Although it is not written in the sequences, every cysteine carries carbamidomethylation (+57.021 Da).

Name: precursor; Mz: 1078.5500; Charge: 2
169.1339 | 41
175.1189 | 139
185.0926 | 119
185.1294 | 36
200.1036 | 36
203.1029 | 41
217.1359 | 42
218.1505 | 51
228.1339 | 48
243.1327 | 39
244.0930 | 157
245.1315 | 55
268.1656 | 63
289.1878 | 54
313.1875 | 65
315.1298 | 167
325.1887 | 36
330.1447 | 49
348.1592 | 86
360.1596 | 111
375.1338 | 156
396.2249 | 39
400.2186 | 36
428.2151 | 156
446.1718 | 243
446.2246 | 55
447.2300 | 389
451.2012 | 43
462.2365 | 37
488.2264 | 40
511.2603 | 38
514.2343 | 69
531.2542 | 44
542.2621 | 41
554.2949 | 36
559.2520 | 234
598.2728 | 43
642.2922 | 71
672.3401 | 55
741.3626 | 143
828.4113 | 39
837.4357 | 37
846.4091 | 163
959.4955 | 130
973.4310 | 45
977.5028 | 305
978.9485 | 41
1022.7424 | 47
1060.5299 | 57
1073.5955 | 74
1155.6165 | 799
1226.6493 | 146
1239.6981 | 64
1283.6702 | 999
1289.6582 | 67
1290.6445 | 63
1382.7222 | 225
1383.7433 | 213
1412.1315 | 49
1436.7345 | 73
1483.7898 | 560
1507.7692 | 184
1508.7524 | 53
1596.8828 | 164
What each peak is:
m/z 175.1189: y1 +R
m/z 447.2300: y5
m/z 846.4091: y9
m/z 959.4955: y10 +I
m/z 1155.6165: y12 +PV
m/z 1226.6493: y13 +A
m/z 1283.6702: y14 +G
m/z 1382.7222: y15 +V
m/z 1483.7898: y16 +T
m/z 1596.8828: y17 +I
m/z 245.1315: b2 +IM
m/z 360.1596: b3 +D
m/z 488.2264: b4 +Q
m/z 559.2520: b5 +A
m/z 672.3401: b6 +I
m/z 828.4113: y9-H2O
m/z 217.1359: a2
m/z 185.1294: internal-AI
m/z 200.1036: internal-QA
m/z 228.1339: internal-LN
m/z 244.0930: internal-DQ
m/z 268.1656: internal-APV
m/z 313.1875: internal-QAI
m/z 315.1298: internal-DQA
m/z 325.1887: internal-VGAP
m/z 375.1338: internal-MDQ
m/z 428.2151: internal-DQAI
m/z 446.1718: internal-MDQA
Rank 1: IMDQAITVGAPVIGLNDSGGAR as its M+1 isotope (fairly confident)
Molecular formula: C91H155N27O31S | Calculated monoisotopic mass: 2154.1103 Da | Matched intensity: 68% | Organism: Homo sapiens | Neutral mass: 2155.085 Da (M+1 peak)

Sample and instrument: The biological material was derived from Homo sapiens. Conditions of this sample: material: colon mucosa biopsy (sigmoid); clinical group: ulcerative colitis (non-inflamed tissue); method: nanoLC C18, Q Exactive Plus, positive DDA, label-free. Digestion of the proteins employed trypsin. The data were collected using HCD fragmentation.